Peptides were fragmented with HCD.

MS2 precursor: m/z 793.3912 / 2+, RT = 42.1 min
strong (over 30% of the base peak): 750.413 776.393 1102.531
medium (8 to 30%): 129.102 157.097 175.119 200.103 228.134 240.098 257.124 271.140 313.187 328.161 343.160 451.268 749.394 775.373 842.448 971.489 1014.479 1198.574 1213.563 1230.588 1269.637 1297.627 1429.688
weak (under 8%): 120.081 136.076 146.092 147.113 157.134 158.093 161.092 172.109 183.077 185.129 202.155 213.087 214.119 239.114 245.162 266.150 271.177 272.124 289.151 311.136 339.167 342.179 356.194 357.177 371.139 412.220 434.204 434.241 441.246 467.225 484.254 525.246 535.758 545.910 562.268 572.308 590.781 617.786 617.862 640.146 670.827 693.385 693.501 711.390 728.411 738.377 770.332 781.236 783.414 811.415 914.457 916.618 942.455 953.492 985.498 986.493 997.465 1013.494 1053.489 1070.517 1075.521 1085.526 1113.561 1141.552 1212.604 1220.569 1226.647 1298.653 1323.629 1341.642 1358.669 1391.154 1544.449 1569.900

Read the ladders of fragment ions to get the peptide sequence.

The precursor, m/z 793.3912 with charge state 2+, has neutral mass 1584.768 Da.

y-ion series, C-terminus onward, starting at 19.018 (water plus a proton):
y2 161.092: +142.074 = perhaps A + A
y3 289.151: +128.059 = Q
y? 572.308: +283.157 = an open gap
y? 728.411: +156.103 = R
y? 842.448: +114.037 = N
y? 971.489: +129.041 = E
y? 1102.531: +131.042 = M
y? 1230.588: +128.057 = Q
y? 1429.688: +199.100 = perhaps A + Q (order unknown)
Mass difference, last y ion to MH+: 156.09 = perhaps R, or G + V (order unknown)

b-ion ladder, read starting at the N-terminus, from a single proton (1.007):
b? 157.097: +156.090 = perhaps R, or G + V (order unknown)
b? 228.134: +71.037 = A
b? 356.194: +128.060 = Q
b? 484.254: +128.060 = Q
b? 1014.479: +530.225 = an open gap
b? 1198.574: +184.095 = perhaps P + S (order unknown)
b? 1297.627: +99.053 = V
Subtracting water and the last b ion from MH+: 270.14 = perhaps N + R (order unknown)

Partial sequence: {156.090}AQQMENR{184.095}VQ{142.074}.

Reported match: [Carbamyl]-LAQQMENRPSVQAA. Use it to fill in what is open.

[Carbamyl]-L weighs 156.090, for the gap of 156.090.
PS weighs 184.085, for the gap of 184.095.
AA weighs 142.074, for the gap of 142.074.
The peptide's calculated mass is 1584.768 Da.

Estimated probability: 99%
Assigned peaks:
129.10 → a(1)
157.10 → b(1)
161.09 → y(2)
228.13 → b(2)
271.14 → y(3)-H2O
272.12 → y(3)-NH3
289.15 → y(3)
328.16 → AQQ internal
339.17 → b(3)-NH3
356.19 → b(3)
412.22 → PSVQ internal
467.23 → b(4)-NH3
484.25 → b(4)
572.31 → y(6)
590.78 → b(10)-H2O^2
670.83 → y(12)-H2O^2
711.39 → y(7)-NH3
728.41 → y(7)
842.45 → y(8)
953.49 → y(9)-H2O
971.49 → y(9)
997.47 → b(8)-NH3
1014.48 → b(8)
1102.53 → y(10)
1198.57 → b(10)
1213.56 → y(11)-NH3
1230.59 → y(11)
1269.64 → a(11)
1297.63 → b(11)
1341.64 → y(12)-NH3
1358.67 → y(12)
1429.69 → y(13)